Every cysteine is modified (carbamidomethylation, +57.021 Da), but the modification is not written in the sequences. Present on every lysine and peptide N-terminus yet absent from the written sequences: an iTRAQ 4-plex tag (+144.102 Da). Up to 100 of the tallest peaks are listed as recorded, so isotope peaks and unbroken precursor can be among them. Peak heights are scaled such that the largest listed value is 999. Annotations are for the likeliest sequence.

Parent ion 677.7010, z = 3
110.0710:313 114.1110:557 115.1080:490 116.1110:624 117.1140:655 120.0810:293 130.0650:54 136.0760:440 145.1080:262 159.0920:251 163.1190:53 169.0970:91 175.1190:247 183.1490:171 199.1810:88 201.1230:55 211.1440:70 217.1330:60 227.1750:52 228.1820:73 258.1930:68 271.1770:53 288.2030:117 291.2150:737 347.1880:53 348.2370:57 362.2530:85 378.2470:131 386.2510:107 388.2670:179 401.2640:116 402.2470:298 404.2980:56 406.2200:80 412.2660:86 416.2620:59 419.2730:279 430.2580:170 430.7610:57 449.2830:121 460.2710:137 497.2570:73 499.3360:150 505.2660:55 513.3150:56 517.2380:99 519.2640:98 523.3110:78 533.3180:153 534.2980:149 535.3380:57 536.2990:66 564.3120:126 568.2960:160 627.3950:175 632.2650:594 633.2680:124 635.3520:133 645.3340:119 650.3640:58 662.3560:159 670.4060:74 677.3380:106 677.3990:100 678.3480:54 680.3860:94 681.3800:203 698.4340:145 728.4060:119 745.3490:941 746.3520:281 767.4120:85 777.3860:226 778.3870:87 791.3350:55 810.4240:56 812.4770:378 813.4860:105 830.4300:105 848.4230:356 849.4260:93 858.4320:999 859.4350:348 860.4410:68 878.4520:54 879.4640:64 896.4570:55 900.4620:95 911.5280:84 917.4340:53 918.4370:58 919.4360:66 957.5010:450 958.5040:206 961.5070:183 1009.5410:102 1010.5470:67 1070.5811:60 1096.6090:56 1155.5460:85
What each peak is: y1 +K at 291.2150, y2 +Q at 419.2730, y3 +D at 534.2980, y4 +Q at 662.3560, y5 +D at 777.3860, y6 +A at 848.4230, y7 +L at 961.5070, b3 +EQD at 517.2380, b4 +D at 632.2650, b5 +L at 745.3490, b6 +L at 858.4320, b7 +V at 957.5010, b8 +L at 1070.5811, y2-H2O at 401.2640, y2-NH3 at 402.2470, y4-NH3 at 645.3340, internal LL-CO at 199.1810, internal LL at 227.1750, cleaved tag at 145.1080, tag reporter at 114.1110, tag reporter at 115.1080, tag reporter at 116.1110, tag reporter at 117.1140, b4+i at 633.2680, b5+i at 746.3520, y5+i at 778.3870, y6+i at 849.4260, b6+i at 859.4350, b6+2i at 860.4410, b7+i at 958.5040
Assignment: EQDDLLVLLADQDQK (confidence 99%)
Modifications: only the fixed ones
Molecular formula: C82[13C]6H147N21[15N]2O31
Calculated mass: 2030.0775 Da
Mass error: +1.8 ppm
Bonds covered: 12 of 14
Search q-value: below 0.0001
Neutral mass: 2030.081 Da
Residues whose order the peaks leave open: E1-D3

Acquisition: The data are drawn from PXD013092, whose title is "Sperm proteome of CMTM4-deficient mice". Source organism: Mus musculus. The sample: material: sperm; itraq mix: Cmtm4 knockout and wild type. Proteins were cut into peptides with trypsin. Acquisition instrument: Q Exactive.